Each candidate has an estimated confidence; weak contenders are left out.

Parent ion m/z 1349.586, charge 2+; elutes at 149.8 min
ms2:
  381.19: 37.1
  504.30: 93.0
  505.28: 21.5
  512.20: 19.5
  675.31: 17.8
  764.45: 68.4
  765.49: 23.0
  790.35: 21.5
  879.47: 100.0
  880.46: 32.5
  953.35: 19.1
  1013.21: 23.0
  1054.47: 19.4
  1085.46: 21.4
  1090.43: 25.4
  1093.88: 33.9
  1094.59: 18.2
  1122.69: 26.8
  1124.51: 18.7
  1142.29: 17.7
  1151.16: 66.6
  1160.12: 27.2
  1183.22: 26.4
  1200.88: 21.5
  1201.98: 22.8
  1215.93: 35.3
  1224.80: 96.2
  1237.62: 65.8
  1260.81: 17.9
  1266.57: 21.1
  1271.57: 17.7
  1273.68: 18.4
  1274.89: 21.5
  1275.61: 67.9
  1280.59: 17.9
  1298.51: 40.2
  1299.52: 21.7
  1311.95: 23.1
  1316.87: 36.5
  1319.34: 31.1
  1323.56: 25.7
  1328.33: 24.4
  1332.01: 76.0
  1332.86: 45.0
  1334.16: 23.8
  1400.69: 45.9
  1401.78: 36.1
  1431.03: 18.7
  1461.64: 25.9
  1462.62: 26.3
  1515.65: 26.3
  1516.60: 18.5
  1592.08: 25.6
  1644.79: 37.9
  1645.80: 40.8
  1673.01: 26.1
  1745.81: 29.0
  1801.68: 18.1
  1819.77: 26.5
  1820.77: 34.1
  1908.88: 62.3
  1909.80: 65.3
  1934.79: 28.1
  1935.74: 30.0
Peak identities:
ion	m/z
y5	512.20
y6	675.31
y7	790.35
y8	953.35
y9	1054.47
y11	1298.51
y12	1461.64
y15	1819.77
y16	1934.79
b2	504.30
b4	764.45
b5	879.47
b7	1090.43
b8	1237.62
b9	1400.69
b10	1515.65
b11	1644.79
b12	1745.81
b13	1908.88
y11-H2O	1280.59
y15-H2O	1801.68
b2 13C	505.28
b4 13C	765.49
b5 13C	880.46
y11 13C	1299.52
b9 13C	1401.78
y12 13C	1462.62
b10 13C	1516.60
b11 13C	1645.80
y15 13C	1820.77
b13 13C	1909.80
y16 13C	1935.74
Best hit: (tmtpro)-AQPYDPNFYDETYDYGGFTM, probability 0.99
Monoisotopic mass: 2697.1542 Da
Bond coverage: 12 of 19
Protein match: Heterogeneous nuclear ribonucleoprotein K (HNRNPK, P61978)
Taxon: Homo sapiens
Measured neutral mass: 2697.157 Da
Order not shown by the fragments: A1-Q2, P3-Y4, P6-N7, G16-M20

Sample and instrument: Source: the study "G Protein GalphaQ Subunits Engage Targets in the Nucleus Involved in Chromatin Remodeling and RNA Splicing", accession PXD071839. The sample comes from Homo sapiens. Sample conditions: strain: HEK293A; material: cells; extract: streptavidin pulldown of biotinylated proteins; multiplexed conditions: Galphaq(Q209L)-TurboID, Galphaq(wild type)-TurboID, TurboID-CaaX control. Protein cleavage by trypsin. Fragmentation by CID; spectra measured on Orbitrap Fusion. Fragment masses are of low resolution, good to about 0.5 m/z.